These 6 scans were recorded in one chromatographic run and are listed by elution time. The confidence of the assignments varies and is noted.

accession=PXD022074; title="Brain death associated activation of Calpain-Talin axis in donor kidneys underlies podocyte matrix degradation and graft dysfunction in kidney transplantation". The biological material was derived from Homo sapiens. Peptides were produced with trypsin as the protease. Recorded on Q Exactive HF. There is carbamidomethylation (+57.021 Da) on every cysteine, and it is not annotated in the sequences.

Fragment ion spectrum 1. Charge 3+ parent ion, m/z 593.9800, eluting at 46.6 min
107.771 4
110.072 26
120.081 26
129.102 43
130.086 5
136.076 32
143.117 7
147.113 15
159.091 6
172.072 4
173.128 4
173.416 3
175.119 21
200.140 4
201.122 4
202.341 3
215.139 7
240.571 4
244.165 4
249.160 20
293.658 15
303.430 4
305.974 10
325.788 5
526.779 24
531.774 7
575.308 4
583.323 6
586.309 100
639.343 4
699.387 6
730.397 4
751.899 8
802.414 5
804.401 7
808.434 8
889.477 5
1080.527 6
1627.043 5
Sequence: YLKREENFLPWQR isolated at M+1 (prob. 0.80)
Assignments:
107.771 4 n/a
110.072 26 n/a
120.081 26 F immonium
129.102 43 n/a
130.086 5 n/a
136.076 32 Y immonium
143.117 7 n/a
147.113 15 n/a
159.091 6 W immonium
172.072 4 n/a
173.128 4 n/a
173.416 3 n/a
175.119 21 y1
200.140 4 n/a
201.122 4 n/a
202.341 3 n/a
215.139 7 n/a
240.571 4 n/a
244.165 4 n/a
249.160 20 a2
293.658 15 y4^2
303.430 4 n/a
305.974 10 n/a
325.788 5 n/a
526.779 24 n/a
531.774 7 b8-H2O^2
575.308 4 n/a
583.323 6 n/a
586.309 100 y4
639.343 4 n/a
699.387 6 y5
730.397 4 n/a
751.899 8 y11^2
802.414 5 b6-NH3
804.401 7 n/a
808.434 8 y12^2
889.477 5 n/a
1080.527 6 b8
1627.043 5 n/a

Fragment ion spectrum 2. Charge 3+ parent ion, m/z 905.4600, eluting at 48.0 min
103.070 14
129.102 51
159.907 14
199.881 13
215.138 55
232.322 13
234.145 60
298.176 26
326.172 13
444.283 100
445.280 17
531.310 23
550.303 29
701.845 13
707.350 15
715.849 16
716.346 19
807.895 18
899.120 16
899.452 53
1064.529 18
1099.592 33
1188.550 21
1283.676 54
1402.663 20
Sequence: ELTNKEAERDMLPSPEQTLSPLSK isolated at M+1 (prob. 0.90)
Assignments:
103.070 14 n/a
129.102 51 y1-H2O
159.907 14 n/a
199.881 13 n/a
215.138 55 a2
232.322 13 n/a
234.145 60 y2
298.176 26 internal LPS
326.172 13 b3-H2O
444.283 100 y4
445.280 17 n/a
531.310 23 y5
550.303 29 y10^2
701.845 13 n/a
707.350 15 b12-NH3^2
715.849 16 b12^2
716.346 19 b12^2 13C
807.895 18 b14^2
899.120 16 prec-H2O^3
899.452 53 prec-NH3^3
1064.529 18 y19^2
1099.592 33 y10
1188.550 21 n/a
1283.676 54 y12
1402.663 20 n/a

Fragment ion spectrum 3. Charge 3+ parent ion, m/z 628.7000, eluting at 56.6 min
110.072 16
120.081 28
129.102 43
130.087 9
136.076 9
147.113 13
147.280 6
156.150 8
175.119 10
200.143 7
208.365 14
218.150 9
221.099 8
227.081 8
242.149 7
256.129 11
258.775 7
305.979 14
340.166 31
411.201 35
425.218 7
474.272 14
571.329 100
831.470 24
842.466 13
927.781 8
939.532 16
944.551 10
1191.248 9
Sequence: LKLQGYQLPSALPPVMK isolated at M+1 (prob. 0.90)
Assignments:
110.072 16 n/a
120.081 28 n/a
129.102 43 y1-H2O
130.087 9 y1-NH3
136.076 9 Y immonium
147.113 13 y1
147.280 6 n/a
156.150 8 n/a
175.119 10 n/a
200.143 7 n/a
208.365 14 n/a
218.150 9 n/a
221.099 8 n/a
227.081 8 n/a
242.149 7 internal LQ
256.129 11 internal PSA
258.775 7 n/a
305.979 14 n/a
340.166 31 n/a
411.201 35 n/a
425.218 7 internal PPVM
474.272 14 y4
571.329 100 y5
831.470 24 b7
842.466 13 y8
927.781 8 n/a
939.532 16 y9
944.551 10 b8
1191.248 9 n/a

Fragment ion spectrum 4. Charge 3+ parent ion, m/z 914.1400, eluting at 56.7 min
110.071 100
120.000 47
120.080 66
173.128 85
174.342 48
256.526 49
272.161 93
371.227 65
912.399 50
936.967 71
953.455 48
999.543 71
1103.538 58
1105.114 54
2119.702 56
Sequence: SLAVVLM[+15.9949]HSYTWAQHEQQVGVLAR isolated at M+1 (prob. 0.60)
Assignments:
110.071 100 H immonium
120.000 47 n/a
120.080 66 n/a
173.128 85 a2
174.342 48 n/a
256.526 49 n/a
272.161 93 b3
371.227 65 b4
912.399 50 n/a
936.967 71 y16^2
953.455 48 n/a
999.543 71 y9
1103.538 58 n/a
1105.114 54 n/a
2119.702 56 n/a

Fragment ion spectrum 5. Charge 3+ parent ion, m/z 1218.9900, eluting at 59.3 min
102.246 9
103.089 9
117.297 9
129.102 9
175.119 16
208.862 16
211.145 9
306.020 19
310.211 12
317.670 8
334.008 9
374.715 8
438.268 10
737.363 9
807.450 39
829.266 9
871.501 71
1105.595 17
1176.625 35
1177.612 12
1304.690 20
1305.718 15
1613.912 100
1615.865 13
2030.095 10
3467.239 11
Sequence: IKQESNQIGPEGGILSSTTVPLVQASFPEGALTKR isolated at M+2 (prob. 0.40); alternatively IKQESN[+0.9840]QIGPEGGILSSTTVPLVQASFPEGALTKR isolated at M+1 (prob. 0.15)
Assignments (first sequence):
102.246 9 n/a
103.089 9 n/a
117.297 9 n/a
129.102 9 n/a
175.119 16 y1
208.862 16 n/a
211.145 9 internal PL
306.020 19 n/a
310.211 12 internal VPL
317.670 8 n/a
334.008 9 n/a
374.715 8 n/a
438.268 10 internal PLVQ
737.363 9 n/a
807.450 39 y15^2
829.266 9 n/a
871.501 71 y8
1105.595 17 y10
1176.625 35 y11
1177.612 12 n/a
1304.690 20 y12
1305.718 15 n/a
1613.912 100 y15
1615.865 13 n/a
2030.095 10 n/a
3467.239 11 n/a

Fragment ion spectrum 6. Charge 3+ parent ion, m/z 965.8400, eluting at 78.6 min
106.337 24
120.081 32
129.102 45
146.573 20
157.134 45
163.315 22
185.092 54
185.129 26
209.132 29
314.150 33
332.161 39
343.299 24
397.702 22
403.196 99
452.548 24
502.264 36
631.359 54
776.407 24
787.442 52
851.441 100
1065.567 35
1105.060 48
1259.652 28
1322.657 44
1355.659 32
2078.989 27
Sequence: IAPSFAVESIEDALKAADTIGYPVM[+15.9949]IR isolated at M+2 (prob. 0.50); alternatively IAPSFAVESIEDALKAADTIGYP[+15.9949]VMIR isolated at M+2 (prob. 0.05)
Assignments (first sequence):
106.337 24 n/a
120.081 32 F immonium
129.102 45 n/a
146.573 20 n/a
157.134 45 a2
163.315 22 n/a
185.092 54 n/a
185.129 26 b2
209.132 29 n/a
314.150 33 internal PSF-H2O
332.161 39 internal PSF
343.299 24 n/a
397.702 22 n/a
403.196 99 internal APSF
452.548 24 n/a
502.264 36 internal PSFAV
631.359 54 y5
776.407 24 n/a
787.442 52 y7-CH4SO
851.441 100 y7
1065.567 35 y9
1105.060 48 n/a
1259.652 28 n/a
1322.657 44 y12
1355.659 32 n/a
2078.989 27 n/a